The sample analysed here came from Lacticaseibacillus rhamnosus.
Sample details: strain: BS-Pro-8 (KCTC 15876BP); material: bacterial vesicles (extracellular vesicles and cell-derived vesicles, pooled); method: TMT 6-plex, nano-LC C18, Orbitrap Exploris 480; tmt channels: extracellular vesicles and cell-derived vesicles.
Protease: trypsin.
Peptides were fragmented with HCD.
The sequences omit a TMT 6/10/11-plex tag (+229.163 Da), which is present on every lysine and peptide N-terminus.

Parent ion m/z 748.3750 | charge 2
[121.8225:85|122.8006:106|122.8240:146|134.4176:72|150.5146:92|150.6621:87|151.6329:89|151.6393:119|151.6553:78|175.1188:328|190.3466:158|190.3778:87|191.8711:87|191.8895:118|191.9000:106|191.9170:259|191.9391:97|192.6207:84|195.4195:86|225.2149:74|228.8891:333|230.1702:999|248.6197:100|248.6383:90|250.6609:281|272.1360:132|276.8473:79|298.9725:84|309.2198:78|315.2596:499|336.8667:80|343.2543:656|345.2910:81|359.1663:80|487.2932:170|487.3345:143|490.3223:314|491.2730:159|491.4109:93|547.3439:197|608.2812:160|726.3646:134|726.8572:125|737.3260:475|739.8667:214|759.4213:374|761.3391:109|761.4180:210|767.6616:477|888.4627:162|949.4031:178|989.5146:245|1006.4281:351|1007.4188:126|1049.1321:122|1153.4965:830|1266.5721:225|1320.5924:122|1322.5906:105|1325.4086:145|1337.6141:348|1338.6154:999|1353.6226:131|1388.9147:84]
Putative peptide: IFGPDETMSNR
Reliability: almost certain, 99%
Elemental formula: C61[13C]4H103N16[15N]O21S
Monoisotopic mass: 1494.7340 Da
Intensity explained: 46%
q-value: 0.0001
Measured neutral mass: 1494.735 Da
Peaks accounted for: tag ion (230.1702) | y10 (1153.4965) | b1 (343.2543) | a1 (315.2596) | y6 (737.3260) | b5 (759.4213) | y9 (1006.4281) | y1 (175.1188) | b2 (490.3223) | b7 (989.5146) | p-NH3++ (739.8667) | b3 (547.3439) | y8 (949.4031) | b6 (888.4627) | y5 (608.2812) | y2-NH3 (272.1360) | y3-NH3 (359.1663)